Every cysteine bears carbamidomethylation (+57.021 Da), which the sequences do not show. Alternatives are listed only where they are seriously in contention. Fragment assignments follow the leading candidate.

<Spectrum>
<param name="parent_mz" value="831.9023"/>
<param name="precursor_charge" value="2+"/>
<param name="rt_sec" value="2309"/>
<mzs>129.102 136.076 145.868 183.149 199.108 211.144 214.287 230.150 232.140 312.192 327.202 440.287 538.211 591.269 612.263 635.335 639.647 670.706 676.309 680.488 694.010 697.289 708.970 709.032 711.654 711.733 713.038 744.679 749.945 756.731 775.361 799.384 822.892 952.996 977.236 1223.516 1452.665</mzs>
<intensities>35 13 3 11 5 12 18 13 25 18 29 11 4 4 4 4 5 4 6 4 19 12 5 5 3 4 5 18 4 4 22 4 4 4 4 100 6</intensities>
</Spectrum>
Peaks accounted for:
232.140  y2
1223.516  y11
612.263  y11^2
676.309  y12^2
1452.665  y13
775.361  y14^2
211.144  b2
312.192  b3
440.287  b4
183.149  a2
822.892  prec-H2O^2
199.108  int PT
230.150  int TK
327.202  int PTK
Proposed sequence: LPTKPETSFEEGDGR
How sure: high, 90%
Monoisotopic mass: 1661.7897 Da
Precursor error: +0.2 ppm
Share of listed intensity explained: 59%
Protein: Liprin-beta-1 (Ppfibp1, Q8C8U0)
Neutral mass: 1661.790 Da
Order not shown by the fragments: P5-D13, G14-R15

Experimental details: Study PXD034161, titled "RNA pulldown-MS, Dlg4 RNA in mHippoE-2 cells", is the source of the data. Organism(s): Mus musculus. Sample details: strain: mHippoE-2; material: hippocampal cell line lysate; extract: RNA pulldown, streptavidin-agarose, biotin elution. Digest: trypsin. MS used: Q Exactive HF.